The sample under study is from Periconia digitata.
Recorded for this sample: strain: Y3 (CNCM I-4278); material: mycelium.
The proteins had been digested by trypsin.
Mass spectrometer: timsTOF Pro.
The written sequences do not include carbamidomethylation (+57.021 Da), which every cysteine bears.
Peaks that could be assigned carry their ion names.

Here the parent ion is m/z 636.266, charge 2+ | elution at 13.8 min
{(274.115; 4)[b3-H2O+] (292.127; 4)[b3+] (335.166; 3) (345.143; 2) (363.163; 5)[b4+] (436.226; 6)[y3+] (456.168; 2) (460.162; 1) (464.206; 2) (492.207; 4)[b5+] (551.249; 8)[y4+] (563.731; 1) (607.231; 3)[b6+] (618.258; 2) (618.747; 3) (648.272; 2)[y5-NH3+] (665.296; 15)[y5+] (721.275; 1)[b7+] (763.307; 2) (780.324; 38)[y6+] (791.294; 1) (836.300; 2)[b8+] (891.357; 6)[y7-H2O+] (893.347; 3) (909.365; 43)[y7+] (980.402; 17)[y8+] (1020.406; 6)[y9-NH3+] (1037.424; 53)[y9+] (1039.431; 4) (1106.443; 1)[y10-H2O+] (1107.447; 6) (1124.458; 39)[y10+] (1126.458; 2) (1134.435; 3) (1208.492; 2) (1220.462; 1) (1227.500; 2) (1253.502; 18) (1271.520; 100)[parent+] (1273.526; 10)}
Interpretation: FSGAEDNDFNR - 99%
PTMs: none
Formula: C53H74N16O21
Monoisotopic mass: 1270.5214 Da
Bond coverage: 8 of 10
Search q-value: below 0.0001
Protein: Cytochrome c oxidase subunit (PDIGIT_LOCUS8913, A0A9W4XWD4)
Protein positions: 116-126
Species: Periconia digitata
Measured neutral mass: 1270.517 Da
Order taken from the database: F9-R11